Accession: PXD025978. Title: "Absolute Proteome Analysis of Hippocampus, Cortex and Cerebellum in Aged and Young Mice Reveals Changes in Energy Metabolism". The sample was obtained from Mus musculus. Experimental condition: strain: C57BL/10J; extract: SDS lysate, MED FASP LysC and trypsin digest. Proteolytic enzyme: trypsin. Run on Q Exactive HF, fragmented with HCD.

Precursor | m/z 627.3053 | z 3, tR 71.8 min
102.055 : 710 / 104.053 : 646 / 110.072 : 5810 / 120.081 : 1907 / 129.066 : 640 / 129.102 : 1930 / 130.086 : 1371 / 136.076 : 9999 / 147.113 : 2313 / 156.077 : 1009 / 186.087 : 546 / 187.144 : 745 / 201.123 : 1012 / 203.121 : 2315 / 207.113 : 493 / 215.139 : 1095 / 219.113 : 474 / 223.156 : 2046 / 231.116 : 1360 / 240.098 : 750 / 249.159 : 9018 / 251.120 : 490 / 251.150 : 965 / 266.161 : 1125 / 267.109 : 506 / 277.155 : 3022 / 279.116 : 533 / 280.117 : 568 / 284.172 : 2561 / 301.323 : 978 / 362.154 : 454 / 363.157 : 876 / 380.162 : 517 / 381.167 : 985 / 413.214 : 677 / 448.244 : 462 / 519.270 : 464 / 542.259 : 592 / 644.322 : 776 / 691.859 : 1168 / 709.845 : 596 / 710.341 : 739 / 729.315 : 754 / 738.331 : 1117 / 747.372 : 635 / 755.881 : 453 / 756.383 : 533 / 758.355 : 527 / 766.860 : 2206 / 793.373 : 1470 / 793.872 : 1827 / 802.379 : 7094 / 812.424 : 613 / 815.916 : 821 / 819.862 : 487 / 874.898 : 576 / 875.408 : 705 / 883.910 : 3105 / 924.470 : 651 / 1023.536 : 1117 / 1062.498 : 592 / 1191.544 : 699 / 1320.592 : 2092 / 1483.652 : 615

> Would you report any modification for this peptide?
No, none.

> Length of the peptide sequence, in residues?
The peptide has 15 residues.

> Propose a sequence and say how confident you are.
LYANMFERLAEEEHK
Confidence: high

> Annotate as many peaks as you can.
147.11 y1+; 284.17 y2+; 413.21 y3+; 207.11 y3++; 542.26 y4+; 644.32 y10++; 709.85 y11++; 766.86 y12++; 802.38 y13++; 883.91 y14++; 277.16 b2+; 129.10 y1-H2O+; 130.09 y1-NH3+; 266.16 y2-H2O+; 363.16 y6-NH3++; 758.36 y12-NH3++; 793.37 y13-H2O++; 793.87 y13-NH3++; 874.90 y14-H2O++; 875.41 y14-NH3++; 249.16 a2+; 186.09 internal AN; 251.12 internal MF-CO; 267.11 internal EH; 279.12 internal MF; 102.06 immonium E; 104.05 immonium M; 110.07 immonium H; 120.08 immonium F; 136.08 immonium Y; 710.34 y11++ isotope